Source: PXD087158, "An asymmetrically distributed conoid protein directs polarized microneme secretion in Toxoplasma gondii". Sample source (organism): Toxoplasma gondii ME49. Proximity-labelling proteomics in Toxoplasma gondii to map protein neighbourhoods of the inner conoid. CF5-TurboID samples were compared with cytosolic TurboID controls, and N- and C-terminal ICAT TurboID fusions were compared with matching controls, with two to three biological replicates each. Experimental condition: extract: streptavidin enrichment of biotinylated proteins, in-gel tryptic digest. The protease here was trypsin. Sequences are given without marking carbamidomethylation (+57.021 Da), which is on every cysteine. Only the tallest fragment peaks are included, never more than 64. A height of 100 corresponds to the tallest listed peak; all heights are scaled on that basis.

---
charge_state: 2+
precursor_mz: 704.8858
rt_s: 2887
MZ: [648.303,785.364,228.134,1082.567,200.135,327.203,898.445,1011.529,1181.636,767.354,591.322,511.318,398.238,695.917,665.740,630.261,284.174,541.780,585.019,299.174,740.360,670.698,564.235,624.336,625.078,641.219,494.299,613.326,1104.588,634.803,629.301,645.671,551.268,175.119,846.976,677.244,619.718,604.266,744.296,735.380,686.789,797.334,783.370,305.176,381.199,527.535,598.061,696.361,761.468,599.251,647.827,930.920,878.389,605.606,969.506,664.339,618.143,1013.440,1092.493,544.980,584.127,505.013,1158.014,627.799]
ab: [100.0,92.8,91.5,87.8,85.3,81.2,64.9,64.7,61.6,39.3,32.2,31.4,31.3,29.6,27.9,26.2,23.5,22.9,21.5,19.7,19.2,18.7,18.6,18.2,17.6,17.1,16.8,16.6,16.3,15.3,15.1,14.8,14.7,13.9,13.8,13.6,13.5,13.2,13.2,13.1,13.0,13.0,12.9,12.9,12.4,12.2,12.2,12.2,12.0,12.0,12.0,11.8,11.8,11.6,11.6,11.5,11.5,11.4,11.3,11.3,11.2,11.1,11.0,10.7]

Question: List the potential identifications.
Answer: NLVALIHPMDGTK, 99%

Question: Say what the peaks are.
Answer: 648.303 [y6+], 785.364 [y7+], 898.445 [y8+], 1011.529 [y9+], 1082.567 [y10+], 1181.636 [y11+], 591.322 [y11++], 228.134 [b2+], 327.203 [b3+], 398.238 [b4+], 761.468 [b7+], 1104.588 [b10+], 767.354 [y7-H2O+], 494.299 [b5-NH3+]

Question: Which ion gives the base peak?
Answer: For m/z 648.303, the assignment is y6+: the last 6 residues (PMDGTK), charge 1+.

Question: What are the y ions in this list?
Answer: y6, y7, y8, y9, y10 and y11.

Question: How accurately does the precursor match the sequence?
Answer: m/z (calc) = 704.8845; error = +1.9 ppm.